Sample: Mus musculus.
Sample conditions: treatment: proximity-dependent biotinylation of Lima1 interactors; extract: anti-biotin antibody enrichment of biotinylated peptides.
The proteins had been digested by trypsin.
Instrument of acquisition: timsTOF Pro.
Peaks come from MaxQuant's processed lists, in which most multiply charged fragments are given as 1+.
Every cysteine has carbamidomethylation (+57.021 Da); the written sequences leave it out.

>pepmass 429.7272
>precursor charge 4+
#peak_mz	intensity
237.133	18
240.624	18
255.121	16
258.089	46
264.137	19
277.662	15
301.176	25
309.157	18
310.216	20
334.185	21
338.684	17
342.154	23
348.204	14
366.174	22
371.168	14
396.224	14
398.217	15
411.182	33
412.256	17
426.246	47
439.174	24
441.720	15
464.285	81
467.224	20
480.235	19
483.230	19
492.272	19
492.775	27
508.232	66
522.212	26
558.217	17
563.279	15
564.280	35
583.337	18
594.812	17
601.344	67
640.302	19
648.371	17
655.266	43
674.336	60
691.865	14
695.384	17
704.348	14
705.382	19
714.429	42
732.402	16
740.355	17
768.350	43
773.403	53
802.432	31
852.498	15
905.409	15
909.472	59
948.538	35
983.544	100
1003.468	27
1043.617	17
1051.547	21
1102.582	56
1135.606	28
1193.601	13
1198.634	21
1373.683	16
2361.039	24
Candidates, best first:
#1 PCLHM(+15.99)LPHLHFGLK: near certain
Mods: oxidation on M5; Elemental formula: C79H122N22O17S2; Precursor error: -0.2 ppm; Bonds covered: 9 of 13; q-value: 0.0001; Species: Mus musculus; Residues whose order the peaks leave open: P1-C2, L3-H4, G12-K14
What each peak is:
464.285,y4
601.344,y5
508.232,b4
426.246,y7++
258.089,b2
655.266,b5
768.350,b6
714.429,y6
948.538,y8
411.182,CLH internal
301.176,y5++
342.154,HFG internal
1051.547,b9-CH4SO
467.224,b11+++
480.235,a4
740.355,a6
558.217,CLHM(+15.99) internal
398.217,LHF internal
348.204,LPH internal
704.348,b6-CH4SO